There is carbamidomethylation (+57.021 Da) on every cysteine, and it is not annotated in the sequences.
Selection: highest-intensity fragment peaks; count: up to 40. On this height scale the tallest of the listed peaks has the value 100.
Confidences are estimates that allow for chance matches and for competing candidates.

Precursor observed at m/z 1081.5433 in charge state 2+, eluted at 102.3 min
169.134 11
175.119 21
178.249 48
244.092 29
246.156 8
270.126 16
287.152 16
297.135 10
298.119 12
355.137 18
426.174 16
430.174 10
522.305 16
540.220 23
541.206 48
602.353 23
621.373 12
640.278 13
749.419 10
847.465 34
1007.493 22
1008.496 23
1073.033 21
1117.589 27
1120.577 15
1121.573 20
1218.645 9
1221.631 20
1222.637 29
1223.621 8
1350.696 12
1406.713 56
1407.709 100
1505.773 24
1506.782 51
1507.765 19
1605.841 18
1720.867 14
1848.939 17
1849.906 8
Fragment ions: 175.119: y1 +R, 246.156: y2 +A, 522.305: y4 +YL, 621.373: y5 +V, 847.465: y7 +PE, 1007.493: y8 +C, 1120.577: y9 +L, 1221.631: y10 +T, 1406.713: y12 +GQ, 1505.773: y13 +V, 1008.496: y18-H2O²⁺, 297.135: b2-H2O, 298.119: b2-NH3, 355.137: b3-NH3, 426.174: b4-NH3, 540.220: b5-H2O, 541.206: b5-NH3, 640.278: b6-NH3, 287.152: a2, 1073.033: precursor-NH3²⁺, 244.092: int GAD, 430.174: int WGAD, 1121.573: y9 iso1, 1222.637: y10 iso1
Sequence: QWGADVVGQTLCPEVYLAR
How sure: very strong
Modifications: only the fixed ones
Theoretical neutral mass: 2161.0626 Da
Mass error: +4.4 ppm
Bond coverage: 10 of 18
Residues the ladder does not order: Q1-V6, G8-Q9, P13-E14, Y16-L17

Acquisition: Species of origin: Moorella thermoacetica ATCC 39073. Protein digestion was performed with trypsin. Instrument: Orbitrap Fusion Lumos, HCD.